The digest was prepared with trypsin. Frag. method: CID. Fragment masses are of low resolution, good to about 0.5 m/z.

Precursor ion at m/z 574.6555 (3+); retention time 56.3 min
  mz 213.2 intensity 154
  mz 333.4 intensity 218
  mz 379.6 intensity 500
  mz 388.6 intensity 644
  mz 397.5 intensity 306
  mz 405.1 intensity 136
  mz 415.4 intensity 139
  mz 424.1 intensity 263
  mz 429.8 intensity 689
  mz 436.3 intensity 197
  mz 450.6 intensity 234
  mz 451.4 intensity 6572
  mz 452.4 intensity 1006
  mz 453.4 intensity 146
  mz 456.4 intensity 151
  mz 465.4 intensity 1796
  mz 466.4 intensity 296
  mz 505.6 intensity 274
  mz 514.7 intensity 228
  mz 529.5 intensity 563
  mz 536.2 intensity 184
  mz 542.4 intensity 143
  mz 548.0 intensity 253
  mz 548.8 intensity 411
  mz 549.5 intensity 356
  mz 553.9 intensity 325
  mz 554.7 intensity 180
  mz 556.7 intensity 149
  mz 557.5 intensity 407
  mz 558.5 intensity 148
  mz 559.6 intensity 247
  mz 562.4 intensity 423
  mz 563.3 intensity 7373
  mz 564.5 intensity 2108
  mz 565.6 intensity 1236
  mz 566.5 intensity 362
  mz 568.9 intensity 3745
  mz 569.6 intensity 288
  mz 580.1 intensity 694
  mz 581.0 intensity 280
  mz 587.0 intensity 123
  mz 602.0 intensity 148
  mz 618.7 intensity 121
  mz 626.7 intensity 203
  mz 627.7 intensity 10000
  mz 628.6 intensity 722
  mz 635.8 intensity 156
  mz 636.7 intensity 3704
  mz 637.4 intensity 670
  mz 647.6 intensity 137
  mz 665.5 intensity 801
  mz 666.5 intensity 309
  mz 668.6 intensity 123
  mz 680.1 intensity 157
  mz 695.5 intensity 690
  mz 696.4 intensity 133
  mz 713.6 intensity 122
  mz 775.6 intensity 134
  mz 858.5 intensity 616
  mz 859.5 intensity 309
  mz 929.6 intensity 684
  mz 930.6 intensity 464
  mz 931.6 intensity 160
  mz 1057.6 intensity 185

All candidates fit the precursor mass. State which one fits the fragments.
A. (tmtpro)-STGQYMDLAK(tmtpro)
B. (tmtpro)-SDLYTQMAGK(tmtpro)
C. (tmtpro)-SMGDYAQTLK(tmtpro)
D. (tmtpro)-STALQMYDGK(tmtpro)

(tmtpro)-SMGDYAQTLK(tmtpro), listed as C. Matches (b and y ions) = 4 for A, 2 for B, 11 for C and 4 for D.

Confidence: 99%
Peak annotations: 333.4 is y(3)++, 397.5 is y(4)++, 429.8 is b(5)++, 451.4 is y(1), 452.4 is y(1) iso1, 465.4 is b(6)++, 529.5 is b(7)++, 562.4 is b(3)-H2O, 568.9 is precursor-H2O+++, 627.7 is b(9)-H2O++, 636.7 is b(9)++, 665.5 is y(3), 666.5 is y(3) iso1, 695.5 is b(4), 696.4 is b(4) iso1, 858.5 is b(5), 859.5 is b(5) iso1, 929.6 is b(6), 930.6 is b(6) iso1